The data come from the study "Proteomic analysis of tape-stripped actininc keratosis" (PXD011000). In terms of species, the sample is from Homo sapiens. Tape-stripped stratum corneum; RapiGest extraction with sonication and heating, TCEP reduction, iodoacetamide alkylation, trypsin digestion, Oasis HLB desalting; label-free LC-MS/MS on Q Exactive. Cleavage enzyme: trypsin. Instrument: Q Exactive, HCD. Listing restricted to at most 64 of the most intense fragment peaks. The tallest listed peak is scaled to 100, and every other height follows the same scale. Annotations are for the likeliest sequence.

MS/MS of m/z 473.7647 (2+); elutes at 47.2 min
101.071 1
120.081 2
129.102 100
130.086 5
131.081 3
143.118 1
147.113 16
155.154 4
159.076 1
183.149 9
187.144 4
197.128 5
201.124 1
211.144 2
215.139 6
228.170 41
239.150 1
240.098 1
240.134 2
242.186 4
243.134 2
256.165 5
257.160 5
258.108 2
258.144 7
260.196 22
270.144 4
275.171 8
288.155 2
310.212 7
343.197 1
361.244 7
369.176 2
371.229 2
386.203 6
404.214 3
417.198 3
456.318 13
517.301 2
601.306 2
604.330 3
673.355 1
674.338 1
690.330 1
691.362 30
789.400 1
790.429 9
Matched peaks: 129.102 = a1, 228.170 = a2, 691.362 = y6, 147.113 = y1, 790.429 = y7, 275.171 = y2, 258.144 = y2-NH3, 215.139 = internal IE-CO, 386.203 = y3-H2O, 130.086 = y1-NH3, 256.165 = b2, 257.160 = y2-H2O, 270.144 = internal SSI-H2O, 404.214 = y3, 604.330 = y5, 417.198 = internal SSIE, 517.301 = y4, 243.134 = internal IE, 288.155 = internal SSI, 258.108 = internal EQ, 674.338 = y6-NH3, 240.098 = internal EQ-H2O, 673.355 = y6-H2O, 201.124 = internal SI, 343.197 = b3, 101.071 = imm. Q
Suggested sequence: [Carbamidomethyl]-VVSSIEQK
Probability: 0.90
Formula: C40H71N11O15 | Calculated monoisotopic mass: 945.5131 Da | Backbone bonds with an ion: 7 of 7 | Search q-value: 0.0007 | Species: Homo sapiens | Precursor neutral mass: 945.515 Da